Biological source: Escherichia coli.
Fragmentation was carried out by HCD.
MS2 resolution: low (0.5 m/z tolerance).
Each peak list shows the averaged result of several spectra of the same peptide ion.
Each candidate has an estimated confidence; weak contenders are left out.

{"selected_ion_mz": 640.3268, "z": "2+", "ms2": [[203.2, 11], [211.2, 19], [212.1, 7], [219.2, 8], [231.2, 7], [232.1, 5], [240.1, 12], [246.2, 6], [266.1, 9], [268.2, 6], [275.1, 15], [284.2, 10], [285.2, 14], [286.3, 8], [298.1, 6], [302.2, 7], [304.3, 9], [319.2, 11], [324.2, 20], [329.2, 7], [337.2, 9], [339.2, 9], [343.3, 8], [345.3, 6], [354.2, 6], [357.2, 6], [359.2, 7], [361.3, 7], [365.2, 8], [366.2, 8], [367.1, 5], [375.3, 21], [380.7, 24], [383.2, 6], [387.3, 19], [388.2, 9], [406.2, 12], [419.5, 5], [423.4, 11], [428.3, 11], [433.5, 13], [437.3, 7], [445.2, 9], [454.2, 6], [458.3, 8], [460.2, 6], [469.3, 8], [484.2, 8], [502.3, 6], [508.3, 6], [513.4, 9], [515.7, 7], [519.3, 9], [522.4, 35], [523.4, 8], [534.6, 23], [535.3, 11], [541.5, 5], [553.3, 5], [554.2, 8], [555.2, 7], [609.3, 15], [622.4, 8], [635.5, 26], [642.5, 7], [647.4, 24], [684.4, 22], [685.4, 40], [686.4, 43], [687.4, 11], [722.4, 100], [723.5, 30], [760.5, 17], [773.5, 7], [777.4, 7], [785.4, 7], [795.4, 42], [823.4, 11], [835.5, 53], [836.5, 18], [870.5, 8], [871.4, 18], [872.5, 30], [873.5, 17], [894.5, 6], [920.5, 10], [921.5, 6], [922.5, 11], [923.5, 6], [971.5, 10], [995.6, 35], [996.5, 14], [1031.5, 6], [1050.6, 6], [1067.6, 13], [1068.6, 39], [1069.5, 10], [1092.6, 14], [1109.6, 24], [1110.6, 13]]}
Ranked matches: {"GLNC[Carbamidomethyl]LSLFAER": 0.99}
Monoisotopic mass: 1278.6391 Da
Organism: Escherichia coli
Labelled peaks:
ion	m/z
b3-NH3	268.2
b3	285.2
y2	304.3
y3-H2O	357.2
y3	375.3
b4-NH3	428.3
b4	445.2
y4	522.4
y4 isotope	523.4
y5	635.5
y6	722.4
y6 isotope	723.5
y7	835.5
y7 isotope	836.5
y8	995.6
y8 isotope	996.5
y9-NH3	1092.6
y9	1109.6
y9 isotope	1110.6